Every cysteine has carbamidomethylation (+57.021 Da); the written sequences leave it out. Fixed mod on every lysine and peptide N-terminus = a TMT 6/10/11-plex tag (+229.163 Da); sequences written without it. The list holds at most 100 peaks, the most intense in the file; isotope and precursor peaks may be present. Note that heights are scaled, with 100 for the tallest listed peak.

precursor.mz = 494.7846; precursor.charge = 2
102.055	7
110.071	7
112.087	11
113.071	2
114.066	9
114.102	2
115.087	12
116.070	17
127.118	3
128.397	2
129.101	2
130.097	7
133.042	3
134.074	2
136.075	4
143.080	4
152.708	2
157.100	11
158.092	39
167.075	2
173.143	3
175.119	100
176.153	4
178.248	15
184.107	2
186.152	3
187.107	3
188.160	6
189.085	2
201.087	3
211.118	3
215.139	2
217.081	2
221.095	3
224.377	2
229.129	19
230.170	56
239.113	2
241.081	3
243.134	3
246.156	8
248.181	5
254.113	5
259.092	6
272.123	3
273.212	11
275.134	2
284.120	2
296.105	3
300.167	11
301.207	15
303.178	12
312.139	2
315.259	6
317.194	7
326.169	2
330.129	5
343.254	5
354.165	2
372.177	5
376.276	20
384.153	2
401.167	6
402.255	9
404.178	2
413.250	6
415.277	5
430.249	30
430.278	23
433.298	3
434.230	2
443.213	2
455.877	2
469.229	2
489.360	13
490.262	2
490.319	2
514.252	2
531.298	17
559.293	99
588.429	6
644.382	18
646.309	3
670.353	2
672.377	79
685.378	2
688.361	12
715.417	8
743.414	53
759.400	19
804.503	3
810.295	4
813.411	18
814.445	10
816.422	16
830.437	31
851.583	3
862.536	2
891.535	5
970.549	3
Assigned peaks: 175.119 (y1) | 559.293 (b3) | 672.377 (b4) | 230.170 (tag ion) | 743.414 (b5) | 158.092 (y1-NH3) | 430.249 (b2) | 430.278 (y4) | 229.129 (y2-NH3) | 644.382 (a4) | 531.298 (a3) | 301.207 (b1) | 115.087 (int(AA-CO)) | 688.361 (y6) | 300.167 (y3-NH3) | 112.087 (imm R-NH3) | 273.212 (a1) | 814.445 (b6) | 402.255 (a2) | 715.417 (a5) | 246.156 (y2) | 317.194 (y3) | 102.055 (imm E) | 413.250 (y4-NH3) | 259.092 (int(EE)) | 372.177 (int(EEL)) | 143.080 (int(AA)) | 241.081 (int(EE-H2O)) | 127.118 (reporter) | 243.134 (int(EL)) | 443.213 (int(EELA)) | 215.139 (int(EL-CO)) | 354.165 (int(EEL-H2O)) | 670.353 (y6-H2O)
Call: AEELAAR (fairly confident, 95%)
Modified residues: only the fixed ones; Formula: C39[13C]4H74N11[15N]O14; Theoretical neutral mass: 987.5552 Da; Mass error: -0.6 ppm; Intensity explained: 66%; Protein: UBX domain-containing protein 1 (UBXN1, Q04323); Location: 155-161; Measured neutral mass: 987.555 Da

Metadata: Sampled organism(s): Homo sapiens. Secretomes dried, processed by SP3, digested with trypsin/LysC, TMT-labelled, pooled, high-pH reversed-phase fractionated into 8 fractions; nanoLC C18 50 cm, DDA on Q Exactive Plus or Orbitrap Fusion Lumos. The sample: material: secretome (cell culture supernatant). Proteins were digested with trypsin.